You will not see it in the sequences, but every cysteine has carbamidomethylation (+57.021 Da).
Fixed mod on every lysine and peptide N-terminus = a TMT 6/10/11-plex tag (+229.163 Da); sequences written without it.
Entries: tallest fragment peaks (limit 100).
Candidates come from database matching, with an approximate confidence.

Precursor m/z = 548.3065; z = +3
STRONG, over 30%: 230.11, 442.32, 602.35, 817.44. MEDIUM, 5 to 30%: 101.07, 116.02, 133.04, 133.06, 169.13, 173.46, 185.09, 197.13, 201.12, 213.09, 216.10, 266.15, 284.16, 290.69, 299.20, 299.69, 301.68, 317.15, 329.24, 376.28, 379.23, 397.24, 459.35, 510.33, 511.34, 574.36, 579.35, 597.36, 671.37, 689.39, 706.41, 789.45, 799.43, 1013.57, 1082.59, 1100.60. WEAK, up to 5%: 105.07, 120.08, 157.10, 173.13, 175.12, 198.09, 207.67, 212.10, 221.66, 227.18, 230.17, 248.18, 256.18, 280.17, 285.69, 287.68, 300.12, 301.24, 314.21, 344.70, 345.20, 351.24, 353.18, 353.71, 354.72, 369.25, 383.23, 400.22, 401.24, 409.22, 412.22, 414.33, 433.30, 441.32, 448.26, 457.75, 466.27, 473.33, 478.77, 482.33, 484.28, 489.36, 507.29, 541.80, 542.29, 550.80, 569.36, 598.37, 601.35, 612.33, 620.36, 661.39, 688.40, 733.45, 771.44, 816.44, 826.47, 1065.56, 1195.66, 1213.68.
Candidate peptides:
  VLCSQPVSILSPN, probability 0.99
Mods: only the fixed ones
Error: +0.8 ppm
Matched intensity: 75%
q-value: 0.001
Protein match: Acrosin-binding protein (ACRBP, Q8NEB7)
Residues: 121-133
Species: Homo sapiens
Stretches of unproven order: P6-V7
Interpreted peaks: 101.07 imm(Q); 133.04 imm(C(cam)); 133.06 y1; 157.10 int SP-28; 169.13 int PV-28; 173.13 int SI-28; 185.09 int SP; 197.13 int PV; 198.09 int SQ-18; 201.12 int SI; 212.10 y2-18; 213.09 y2-17; 216.10 int SQ; 227.18 int IL; 230.11 y2; 230.17 whole tag; 266.15 int PVS-18; 284.16 int PVS; 300.12 y3-17; 301.24 a1; 314.21 int SIL; 317.15 y3; 329.24 b1; 397.24 int PVSI; 401.24 int SILS; 412.22 y4-18; 414.33 a2; 442.32 b2; 510.33 int PVSIL; 574.36 a3; 597.36 int PVSILS; 602.35 b3; 612.33 y6-18; 661.39 a4; 671.37 b4-18; 689.39 b4; 789.45 a5; 799.43 b5-18; 817.44 b5; 826.47 y8; 1013.57 b7; 1082.59 b8-18; 1100.60 b8; 1195.66 b9-18; 1213.68 b9

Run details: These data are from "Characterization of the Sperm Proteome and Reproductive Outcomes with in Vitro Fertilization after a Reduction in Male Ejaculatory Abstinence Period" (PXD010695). The sample analysed here came from Homo sapiens. Digestion was done with trypsin. Instrument used: Orbitrap Fusion. Fragmentation used: HCD.